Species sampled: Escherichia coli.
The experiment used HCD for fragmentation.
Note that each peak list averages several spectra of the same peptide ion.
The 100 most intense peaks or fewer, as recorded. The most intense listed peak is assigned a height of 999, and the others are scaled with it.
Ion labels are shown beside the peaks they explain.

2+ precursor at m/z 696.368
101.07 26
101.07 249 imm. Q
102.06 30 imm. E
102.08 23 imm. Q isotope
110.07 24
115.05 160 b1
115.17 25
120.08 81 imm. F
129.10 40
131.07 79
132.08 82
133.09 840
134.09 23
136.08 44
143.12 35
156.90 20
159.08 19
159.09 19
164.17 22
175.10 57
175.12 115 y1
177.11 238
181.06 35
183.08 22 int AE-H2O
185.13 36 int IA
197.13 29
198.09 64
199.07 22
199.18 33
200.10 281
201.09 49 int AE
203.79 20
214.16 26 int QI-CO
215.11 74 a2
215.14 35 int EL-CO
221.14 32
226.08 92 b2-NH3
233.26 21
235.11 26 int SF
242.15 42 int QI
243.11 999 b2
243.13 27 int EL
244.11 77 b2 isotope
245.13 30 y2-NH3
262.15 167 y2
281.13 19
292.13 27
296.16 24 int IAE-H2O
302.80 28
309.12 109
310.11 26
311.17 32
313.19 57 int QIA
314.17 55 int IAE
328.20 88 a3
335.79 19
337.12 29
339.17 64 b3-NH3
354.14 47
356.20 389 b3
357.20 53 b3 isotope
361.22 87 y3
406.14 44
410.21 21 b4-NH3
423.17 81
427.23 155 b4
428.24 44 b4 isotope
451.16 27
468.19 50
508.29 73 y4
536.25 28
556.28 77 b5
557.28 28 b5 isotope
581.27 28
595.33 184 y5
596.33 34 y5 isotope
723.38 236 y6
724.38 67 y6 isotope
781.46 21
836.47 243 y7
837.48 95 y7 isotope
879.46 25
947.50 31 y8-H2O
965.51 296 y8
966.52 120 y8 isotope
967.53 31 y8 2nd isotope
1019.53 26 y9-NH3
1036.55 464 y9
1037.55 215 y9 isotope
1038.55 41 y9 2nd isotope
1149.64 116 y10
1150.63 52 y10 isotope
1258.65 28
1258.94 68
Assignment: (+43.01)-AQIAELQSFVSR [near certain]
Molecular formula: C60H98N18O20
Calculated mass: 1390.7205 Da
Explained intensity: 67%
Organism: Escherichia coli
Residues the ladder does not order: none